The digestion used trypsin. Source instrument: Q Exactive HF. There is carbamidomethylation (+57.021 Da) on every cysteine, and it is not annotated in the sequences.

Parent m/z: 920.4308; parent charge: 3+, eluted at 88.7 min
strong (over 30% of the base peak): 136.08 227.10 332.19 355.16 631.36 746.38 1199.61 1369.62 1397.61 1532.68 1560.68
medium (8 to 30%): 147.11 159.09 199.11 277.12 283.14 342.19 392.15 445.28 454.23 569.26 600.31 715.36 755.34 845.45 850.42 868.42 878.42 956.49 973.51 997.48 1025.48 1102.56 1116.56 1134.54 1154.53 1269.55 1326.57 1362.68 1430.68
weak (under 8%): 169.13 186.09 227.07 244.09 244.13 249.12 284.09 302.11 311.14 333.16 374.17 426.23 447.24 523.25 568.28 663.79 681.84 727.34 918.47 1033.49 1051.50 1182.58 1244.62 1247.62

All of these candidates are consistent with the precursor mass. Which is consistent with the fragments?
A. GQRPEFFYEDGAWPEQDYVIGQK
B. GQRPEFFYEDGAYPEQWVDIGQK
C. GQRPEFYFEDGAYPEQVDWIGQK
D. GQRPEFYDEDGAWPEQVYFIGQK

Answer: C
Looking at matched b and y ions, we get 15 for A, 21 for B, 24 for C and 8 for D.

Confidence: confident
Assigned peaks: 136.08 Y immonium | 147.11 y_1 | 159.09 W immonium | 186.09 b_2 | 199.11 internal-PE-CO | 227.10 internal-PE | 244.09 internal-DGA | 249.12 internal-EF-CO | 277.12 internal-EF | 283.14 internal-FY-CO | 302.11 internal-DW | 311.14 internal-FY | 332.19 y_3 | 342.19 b_3 | 355.16 internal-PEQ | 374.17 internal-PEF | 392.15 internal-FED | 445.28 y_4 | 454.23 internal-PEQV | 568.28 b_5 | 569.26 b_9-NH3²⁺ | 600.31 y_10²⁺ | 631.36 y_5 | 663.79 b_11²⁺ | 681.84 y_11²⁺ | 715.36 b_6 | 746.38 y_6 | 755.34 internal-PEQVDW | 845.45 y_7 | 850.42 a_7 | 878.42 b_7 | 956.49 y_8-NH3 | 973.51 y_8 | 997.48 a_8 | 1025.48 b_8 | 1102.56 y_9 | 1154.53 b_9 | 1182.58 y_10-NH3 | 1199.61 y_10 | 1269.55 b_10 | 1326.57 b_11 | 1362.68 y_11 | 1369.62 a_12 | 1397.61 b_12 | 1532.68 a_13 | 1560.68 b_13